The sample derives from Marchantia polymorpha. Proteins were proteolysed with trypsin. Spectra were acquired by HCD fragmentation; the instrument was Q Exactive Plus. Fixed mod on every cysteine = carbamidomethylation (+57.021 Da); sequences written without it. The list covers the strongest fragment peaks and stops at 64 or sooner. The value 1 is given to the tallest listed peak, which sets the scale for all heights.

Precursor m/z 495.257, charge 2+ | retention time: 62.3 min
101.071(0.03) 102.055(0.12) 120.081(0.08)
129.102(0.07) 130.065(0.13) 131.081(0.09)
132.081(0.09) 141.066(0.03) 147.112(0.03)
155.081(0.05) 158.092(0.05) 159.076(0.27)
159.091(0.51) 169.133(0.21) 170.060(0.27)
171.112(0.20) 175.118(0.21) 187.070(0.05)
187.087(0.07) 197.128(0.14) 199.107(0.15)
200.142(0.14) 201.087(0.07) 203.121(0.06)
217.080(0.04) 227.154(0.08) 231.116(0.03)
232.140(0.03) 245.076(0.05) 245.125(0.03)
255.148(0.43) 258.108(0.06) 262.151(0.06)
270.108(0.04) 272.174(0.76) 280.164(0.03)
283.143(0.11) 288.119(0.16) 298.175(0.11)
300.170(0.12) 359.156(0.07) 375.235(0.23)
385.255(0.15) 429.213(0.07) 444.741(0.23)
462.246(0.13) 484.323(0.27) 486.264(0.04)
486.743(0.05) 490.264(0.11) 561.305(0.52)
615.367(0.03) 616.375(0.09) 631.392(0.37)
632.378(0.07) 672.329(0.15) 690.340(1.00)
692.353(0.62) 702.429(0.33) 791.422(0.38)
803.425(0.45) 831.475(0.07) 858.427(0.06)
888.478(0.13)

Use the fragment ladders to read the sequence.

The neutral mass calculated from the precursor m/z 495.257 and charge 2+ is 988.499 Da.

y series, read from the C-terminus, starting from water plus a proton (19.018):
y1 175.118: +156.100 = R
y2 262.151: +87.033 = S
y3 375.235: +113.084 = L/I
y4 490.264: +115.029 = D
y6 690.340: +200.076 = maybe A + E; order not shown
y7 803.425: +113.085 = L/I
From the final y ion to the full peptide (MH+): 186.08 = W

b-ion series, N-terminus onward, starting at 1.007 (a proton):
b2 300.170: +299.163 = maybe L/I + W; order not shown
b3 429.213: +129.043 = E

From b 429.213, y 490.264 and the neutral mass: 71.04 = A

Match: WLEADLSR, calculated mass 988.498 Da. Caveat: nothing in these steps tells L from I.

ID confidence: confident
Matched peaks:
ion	m/z
Imm-E	102.055
y1-NH3	158.092
Imm-W	159.091
y1	175.118
y2-NH3	245.125
y2	262.151
a2	272.174
b2	300.170
y3	375.235
b3	429.213
parent-NH3²⁺	486.743
y4	490.264
y6-H2O	672.329
y6	690.340
y7	803.425
Probable co-eluting peptide: TGEAFVIPR/2 at m/z 495.27, with b2 159.076, b3 288.119, b4 359.156, y3 385.255, y4 484.323, y5 631.392, y6 702.429, y7 831.475